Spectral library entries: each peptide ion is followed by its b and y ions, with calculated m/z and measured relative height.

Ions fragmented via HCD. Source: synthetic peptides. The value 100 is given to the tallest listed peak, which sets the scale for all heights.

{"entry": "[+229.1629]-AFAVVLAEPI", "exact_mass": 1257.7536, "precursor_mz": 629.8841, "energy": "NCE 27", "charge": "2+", "mz_values": [132.102, 229.155, 358.197, 519.313, 618.381, 717.450, 830.534, 901.571, 1030.613], "intensity_values": [3, 100, 2, 2, 10, 28, 16, 18, 54], "ann": ["y1", "y2", "y3", "b3", "b4", "b5", "b6", "b7", "b8"]}

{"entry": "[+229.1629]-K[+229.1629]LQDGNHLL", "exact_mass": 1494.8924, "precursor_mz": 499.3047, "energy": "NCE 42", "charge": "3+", "mz_values": [132.102, 245.186, 294.218, 350.760, 382.245, 414.789, 472.302, 500.813, 557.835, 587.428, 626.364, 700.512, 943.598, 1000.619, 1114.662], "intensity_values": [2, 3, 6, 6, 1, 9, 47, 33, 100, 4, 3, 1, 2, 2, 7], "ann": ["y1", "y2", "b1^2", "b2^2", "y3", "b3^2", "b4^2", "b5^2", "b6^2", "b1", "b7^2", "b2", "b4", "b5", "b6"]}

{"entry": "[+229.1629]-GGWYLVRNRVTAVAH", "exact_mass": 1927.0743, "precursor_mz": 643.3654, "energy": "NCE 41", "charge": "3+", "mz_values": [156.077, 227.114, 287.192, 326.182, 344.213, 530.292, 531.308, 588.330, 597.336, 666.380, 693.356, 715.915, 753.437, 766.438, 792.942, 801.957, 806.440, 851.491, 905.508], "intensity_values": [100, 19, 3, 2, 4, 10, 4, 2, 1, 2, 12, 1, 2, 3, 2, 3, 7, 3, 4], "ann": ["y1", "y2", "b1", "y3", "b2", "b3", "b7^2", "b8^2", "y6", "b9^2", "b4", "b10^2", "y7", "b11^2", "y13^2", "b12^2", "b5", "b13^2", "b6"]}

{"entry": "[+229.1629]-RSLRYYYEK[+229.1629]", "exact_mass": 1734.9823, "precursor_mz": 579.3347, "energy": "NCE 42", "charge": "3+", "mz_values": [253.163, 371.748, 376.276, 386.271, 505.318, 586.387, 632.350, 668.382, 675.866, 680.864, 831.445, 994.508], "intensity_values": [6, 29, 100, 23, 81, 22, 12, 86, 30, 27, 39, 28], "ann": ["y2^2", "b4^2", "y1", "b1", "y2", "b3", "y7^2", "y3", "y8^2", "b8^2", "y4", "y5"]}

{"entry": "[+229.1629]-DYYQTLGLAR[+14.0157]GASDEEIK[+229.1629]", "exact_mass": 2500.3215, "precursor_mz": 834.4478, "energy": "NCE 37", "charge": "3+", "mz_values": [345.197, 376.276, 489.360, 508.260, 618.402, 624.343, 659.862, 671.324, 712.890, 716.404, 741.401, 744.915, 747.445, 776.920, 799.382, 801.457, 820.436, 851.980, 862.472, 877.949, 900.430, 916.010, 942.470, 949.504, 997.541, 1006.992, 1013.514, 1020.541, 1063.534, 1070.536, 1077.562, 1079.073, 1183.620, 1254.657], "intensity_values": [80, 73, 42, 35, 23, 6, 7, 30, 12, 3, 3, 13, 66, 4, 34, 10, 14, 19, 13, 100, 32, 20, 13, 21, 23, 34, 17, 10, 14, 38, 44, 33, 14, 12], "ann": ["b1", "y1", "y2", "b2", "y3", "y9^2", "y10^2", "b3", "b10^2", "y11^2", "b11^2", "y12^2", "y4", "b12^2", "b4", "y13^2", "b13^2", "y14^2", "y5", "b14^2", "b5", "y15^2", "b15^2", "y6", "y16^2", "b16^2", "b6", "y7", "b17^2", "b7", "y8", "y17^2", "b8", "b9"]}

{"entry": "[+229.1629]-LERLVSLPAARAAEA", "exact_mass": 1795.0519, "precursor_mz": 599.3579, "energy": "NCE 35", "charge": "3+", "mz_values": [219.098, 314.703, 343.254, 371.245, 378.704, 420.779, 435.246, 464.295, 472.297, 520.837, 569.363, 588.310, 604.882, 640.400, 659.347, 662.888, 727.410, 756.400, 869.484, 927.582, 956.516, 1040.667, 1055.584, 1168.668], "intensity_values": [4, 36, 6, 6, 32, 6, 2, 23, 10, 32, 5, 10, 35, 14, 12, 13, 4, 100, 13, 4, 18, 5, 8, 6], "ann": ["y2", "b3^2", "b1", "b4^2", "y8^2", "b5^2", "y9^2", "b6^2", "b2", "b7^2", "b8^2", "y6", "b9^2", "b10^2", "y7", "y13^2", "y14^2", "y8", "y9", "b6", "y10", "b7", "y11", "y12"]}

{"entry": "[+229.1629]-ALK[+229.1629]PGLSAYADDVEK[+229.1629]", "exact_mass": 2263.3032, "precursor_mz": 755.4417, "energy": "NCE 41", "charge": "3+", "mz_values": [301.207, 376.276, 386.278, 414.291, 434.805, 463.315, 505.318, 519.857, 563.373, 598.892, 604.387, 680.424, 715.942, 719.414, 747.388, 771.549, 773.456, 830.969, 834.441, 905.478, 925.624, 926.017, 945.025, 1038.708, 1068.541, 1125.740, 1139.578, 1196.777, 1226.610, 1339.694, 1359.840, 1396.716, 1493.769, 1660.931], "intensity_values": [94, 98, 75, 68, 3, 53, 73, 45, 100, 54, 79, 25, 7, 52, 3, 52, 15, 36, 37, 40, 6, 4, 3, 6, 20, 6, 11, 4, 13, 4, 2, 6, 23, 3], "ann": ["b1", "y1", "b3^2", "b2", "b4^2", "b5^2", "y2", "b6^2", "b7^2", "b8^2", "y3", "b9^2", "b10^2", "y4", "y12^2", "b3", "b11^2", "b12^2", "y5", "y6", "b5", "y13^2", "b14^2", "b6", "y7", "b7", "y8", "b8", "y9", "y10", "b9", "y11", "y12", "b12"]}

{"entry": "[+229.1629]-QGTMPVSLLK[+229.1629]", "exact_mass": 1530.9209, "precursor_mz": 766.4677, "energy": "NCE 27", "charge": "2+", "mz_values": [358.229, 376.276, 415.250, 489.360, 516.298, 602.444, 647.338, 689.476, 788.544, 843.460, 885.597, 930.492, 1016.638, 1043.576, 1156.660, 1174.707], "intensity_values": [64, 86, 15, 28, 40, 13, 100, 30, 3, 19, 87, 8, 13, 6, 18, 22], "ann": ["b1", "y1", "b2", "y2", "b3", "y3", "b4", "y4", "y5", "b6", "y6", "b7", "y7", "b8", "b9", "y9"]}

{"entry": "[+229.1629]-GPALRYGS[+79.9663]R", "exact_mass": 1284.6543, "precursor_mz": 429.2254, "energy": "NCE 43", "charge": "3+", "mz_values": [175.119, 287.192, 362.737, 384.244, 455.282, 472.779, 568.366], "intensity_values": [52, 88, 9, 10, 100, 4, 14], "ann": ["y1", "b1", "b5^2", "b2", "b3", "b7^2", "b4"]}

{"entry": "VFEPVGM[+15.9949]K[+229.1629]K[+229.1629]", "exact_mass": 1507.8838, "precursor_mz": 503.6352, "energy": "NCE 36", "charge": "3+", "mz_values": [247.144, 367.270, 376.187, 376.276, 440.788, 469.299, 518.833, 567.359, 631.881, 705.415], "intensity_values": [48, 19, 5, 16, 8, 83, 32, 100, 21, 5], "ann": ["b2", "y2^2", "b3", "y1", "y3^2", "y4^2", "y5^2", "y6^2", "y7^2", "y8^2"]}

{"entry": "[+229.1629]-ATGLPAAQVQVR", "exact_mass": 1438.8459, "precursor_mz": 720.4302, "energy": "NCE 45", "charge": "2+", "mz_values": [175.119, 274.187, 301.207, 402.255, 459.276, 501.314, 572.361, 629.373, 669.413, 700.410, 740.450, 771.447, 811.488, 868.500, 939.546, 981.584, 1038.605, 1139.653, 1166.673], "intensity_values": [51, 9, 41, 32, 74, 7, 100, 5, 4, 8, 33, 6, 25, 45, 16, 4, 15, 14, 2], "ann": ["y1", "y2", "b1", "b2", "b3", "y4", "b4", "y5", "b5", "y6", "b6", "y7", "b7", "y8", "b8", "y9", "y10", "y11", "b10"]}

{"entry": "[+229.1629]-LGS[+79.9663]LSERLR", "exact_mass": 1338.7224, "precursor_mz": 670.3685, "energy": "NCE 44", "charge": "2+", "mz_values": [175.119, 288.203, 343.254, 400.276, 444.304, 660.379, 773.463], "intensity_values": [100, 41, 81, 55, 18, 4, 7], "ann": ["y1", "y2", "b1", "b2", "y3", "y5", "y6"]}

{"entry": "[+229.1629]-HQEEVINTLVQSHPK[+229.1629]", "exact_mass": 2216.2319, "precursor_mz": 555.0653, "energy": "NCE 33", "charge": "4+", "mz_values": [237.168, 248.147, 305.697, 312.669, 349.213, 367.229, 376.276, 377.190, 413.243, 426.724, 462.777, 473.328, 483.266, 495.288, 519.319, 540.288, 569.843, 582.311, 590.812, 610.387, 624.330, 626.864, 683.406, 697.419, 732.940, 753.373, 797.462, 825.478, 852.441, 924.546, 965.525], "intensity_values": [1, 11, 4, 28, 3, 18, 8, 100, 11, 36, 18, 60, 3, 6, 12, 3, 15, 3, 2, 6, 5, 29, 12, 7, 3, 17, 1, 5, 13, 3, 2], "ann": ["y2^2", "b2^2", "y3^2", "b3^2", "y4^2", "b1", "y1", "b4^2", "y5^2", "b5^2", "y6^2", "y2", "b6^2", "b2", "y7^2", "b7^2", "y8^2", "b13^3", "b8^2", "y3", "b3", "y9^2", "y10^2", "y4", "y11^2", "b4", "y12^2", "y5", "b5", "y6", "b6"]}